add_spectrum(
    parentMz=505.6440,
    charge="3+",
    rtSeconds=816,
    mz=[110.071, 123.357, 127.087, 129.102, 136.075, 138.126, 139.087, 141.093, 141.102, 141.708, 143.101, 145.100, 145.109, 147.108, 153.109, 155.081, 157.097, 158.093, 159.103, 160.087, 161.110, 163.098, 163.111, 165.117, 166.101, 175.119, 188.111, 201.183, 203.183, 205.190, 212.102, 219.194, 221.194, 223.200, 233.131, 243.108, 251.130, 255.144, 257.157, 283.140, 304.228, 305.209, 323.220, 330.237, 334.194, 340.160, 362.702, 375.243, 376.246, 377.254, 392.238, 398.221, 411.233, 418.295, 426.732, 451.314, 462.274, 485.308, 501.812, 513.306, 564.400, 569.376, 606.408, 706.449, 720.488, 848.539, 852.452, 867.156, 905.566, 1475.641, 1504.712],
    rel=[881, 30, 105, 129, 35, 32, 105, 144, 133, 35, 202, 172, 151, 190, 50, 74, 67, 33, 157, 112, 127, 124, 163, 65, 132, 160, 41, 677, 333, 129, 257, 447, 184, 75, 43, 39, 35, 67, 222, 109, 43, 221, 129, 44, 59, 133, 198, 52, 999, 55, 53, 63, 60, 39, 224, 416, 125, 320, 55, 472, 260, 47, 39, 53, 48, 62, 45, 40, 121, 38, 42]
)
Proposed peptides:
1. [iTRAQ8plex]-AHPGGAGVLK[iTRAQ8plex]	0.99
Elemental formula: C54[13C]14H115N19[15N]2O17
Calculated monoisotopic mass: 1513.9190 Da
Share of listed intensity explained: 52%
Cleavages seen: 9 of 9
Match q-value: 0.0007
Source protein: Cytochrome b5 heme-binding domain-containing protein (PCOR1329_LOCUS30525, A0ABN9SL82)
Position in protein: 38-47
Order not fixed by the main ion series: none
Interpreted peaks: {"Imm-H": 110.07, "int. PG-CO": 127.09, "int. GV-CO": 129.10, "int. PG": 155.08, "int. GV": 157.10, "int. PGG": 212.10, "int. GGAG": 243.11, "b2++": 257.16, "int. PGGA": 283.14, "whole tag": 305.21, "b4++": 334.19, "int. PGGAG": 340.16, "b5++": 362.70, "b1": 376.25, "b6++": 398.22, "b7++": 426.73, "y1": 451.31, "a2": 485.31, "y8++": 501.81, "b2": 513.31, "y2": 564.40, "y4": 720.49, "y6": 848.54, "b7": 852.45, "y7": 905.57}

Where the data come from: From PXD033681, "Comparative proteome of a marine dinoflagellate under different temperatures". Sampled organism(s): Prorocentrum donghaiense. Recorded for this sample: material: cells; medium: K medium in filtered seawater (30 psu); itraq mix: 19, 22, 25 and 28 °C, two biological replicates each. Digested with trypsin. Peptides were fragmented with HCD and the spectra were recorded on Q Exactive.